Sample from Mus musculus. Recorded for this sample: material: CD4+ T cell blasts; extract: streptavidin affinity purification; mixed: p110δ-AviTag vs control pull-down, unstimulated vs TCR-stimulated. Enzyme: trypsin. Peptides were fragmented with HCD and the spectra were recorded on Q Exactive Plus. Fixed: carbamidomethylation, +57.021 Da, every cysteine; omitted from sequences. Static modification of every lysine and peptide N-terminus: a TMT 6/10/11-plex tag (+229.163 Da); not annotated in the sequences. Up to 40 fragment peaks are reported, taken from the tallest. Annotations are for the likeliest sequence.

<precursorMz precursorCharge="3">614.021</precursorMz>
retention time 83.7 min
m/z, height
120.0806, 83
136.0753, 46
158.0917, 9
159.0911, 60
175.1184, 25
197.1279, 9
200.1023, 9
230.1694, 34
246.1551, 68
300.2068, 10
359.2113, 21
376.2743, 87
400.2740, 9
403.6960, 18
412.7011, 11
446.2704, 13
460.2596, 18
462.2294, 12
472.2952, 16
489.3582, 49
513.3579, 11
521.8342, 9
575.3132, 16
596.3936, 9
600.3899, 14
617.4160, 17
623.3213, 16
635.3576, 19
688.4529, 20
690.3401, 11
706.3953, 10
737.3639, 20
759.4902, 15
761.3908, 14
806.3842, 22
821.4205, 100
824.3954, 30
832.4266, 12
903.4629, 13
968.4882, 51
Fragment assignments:
376.2743: y1
489.3582: y2
617.4160: y3
688.4529: y4
759.4902: y5
359.2113: b1
472.2952: b2
635.3576: b3
706.3953: b4
821.4205: b5
968.4882: b6
600.3899: y3-NH3
200.1023: internal AQ
120.0806: imm F
136.0753: imm Y
230.1694: cleaved tag
Proposed peptides:
1. ELYADFIAAQIK 0.99
Theoretical neutral mass: 1839.0548 Da
Intensity explained: 57%
Cleavages seen: 11 of 11
Protein: Transformation/transcription domain-associated protein (Trrap, A0A1D5RLL4)
Residues: 275-286